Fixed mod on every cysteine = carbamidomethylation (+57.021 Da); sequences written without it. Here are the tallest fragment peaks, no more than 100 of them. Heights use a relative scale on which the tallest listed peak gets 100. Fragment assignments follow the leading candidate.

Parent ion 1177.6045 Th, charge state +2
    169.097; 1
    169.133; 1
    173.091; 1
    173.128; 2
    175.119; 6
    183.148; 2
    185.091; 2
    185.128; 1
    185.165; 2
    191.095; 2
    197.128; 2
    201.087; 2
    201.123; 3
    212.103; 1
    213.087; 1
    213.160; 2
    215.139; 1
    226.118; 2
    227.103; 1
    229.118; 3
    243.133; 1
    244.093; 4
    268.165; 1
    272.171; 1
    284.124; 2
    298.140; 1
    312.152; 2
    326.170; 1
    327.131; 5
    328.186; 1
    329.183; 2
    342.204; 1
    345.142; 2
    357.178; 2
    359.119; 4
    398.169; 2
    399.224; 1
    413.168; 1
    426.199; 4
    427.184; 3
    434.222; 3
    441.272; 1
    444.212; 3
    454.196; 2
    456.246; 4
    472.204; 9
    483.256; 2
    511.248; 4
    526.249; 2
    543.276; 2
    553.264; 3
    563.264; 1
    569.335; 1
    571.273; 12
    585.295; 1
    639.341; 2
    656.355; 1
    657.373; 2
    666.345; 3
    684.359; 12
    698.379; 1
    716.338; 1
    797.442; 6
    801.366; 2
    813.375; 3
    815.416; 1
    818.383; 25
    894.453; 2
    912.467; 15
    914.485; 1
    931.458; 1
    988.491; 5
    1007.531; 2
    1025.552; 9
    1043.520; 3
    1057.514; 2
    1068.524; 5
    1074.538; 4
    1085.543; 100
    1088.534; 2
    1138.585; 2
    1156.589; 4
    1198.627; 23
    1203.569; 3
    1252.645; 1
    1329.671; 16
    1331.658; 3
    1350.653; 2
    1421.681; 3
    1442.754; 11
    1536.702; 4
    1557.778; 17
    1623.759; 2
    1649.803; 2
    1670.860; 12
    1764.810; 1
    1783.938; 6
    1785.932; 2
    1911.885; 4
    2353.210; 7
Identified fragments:
y1 +R: 175.12
y3 +VC: 434.22
y4 +E: 563.26
y7 +PGT: 818.38
y8 +L: 931.46
y9 +G: 988.49
y10 +P: 1085.54
y11 +L: 1198.63
y12 +M: 1329.67
y13 +L: 1442.75
y14 +D: 1557.78
y15 +L: 1670.86
y16 +L: 1783.94
b3 +N(+0.98)GA: 244.09
b4 +D: 359.12
b5 +L: 472.20
b6 +V: 571.27
b7 +L: 684.36
b8 +L: 797.44
b9 +D: 912.47
b10 +L: 1025.55
b11 +M: 1156.59
y10-NH3: 1068.52
b5-H2O: 454.20
b6-H2O: 553.26
b7-H2O: 666.35
b9-H2O: 894.45
b11-H2O: 1138.59
b12-NH3: 1252.65
a5: 444.21
a6: 543.28
int. LV-CO: 185.17
int. DL-CO: 201.12
int. LV: 213.16
int. DL: 229.12
int. LPG: 268.17
int. DLV: 328.19
int. LLD: 342.20
int. GADL: 357.18
int. ADLV: 399.22
int. DLVL: 441.27
Putative peptide: N(+0.98)GADLVLLDLMLPGLPGTEVCR, secure
Modified residues: deamidation on N1
Precursor error: -3.3 ppm
Explained intensity: 73%
Bonds covered: 16 of 21
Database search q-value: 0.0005
From protein: Sensory transduction protein RegX3 (regX1, A0ABY3Z1A2)
Location: 44-65
Neutral mass: 2353.194 Da
Order taken from the database: N1-A3, P16-T18, V20-C21

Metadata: Material from Streptomyces rimosus subsp. rimosus was analysed. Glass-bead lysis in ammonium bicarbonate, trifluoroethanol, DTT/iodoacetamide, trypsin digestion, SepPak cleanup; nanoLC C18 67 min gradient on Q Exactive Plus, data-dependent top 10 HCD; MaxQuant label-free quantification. Sample conditions: material: cells. The proteins underwent trypsin digestion. Multiply charged fragments may be listed at their singly charged m/z, since the data were charge-deconvoluted.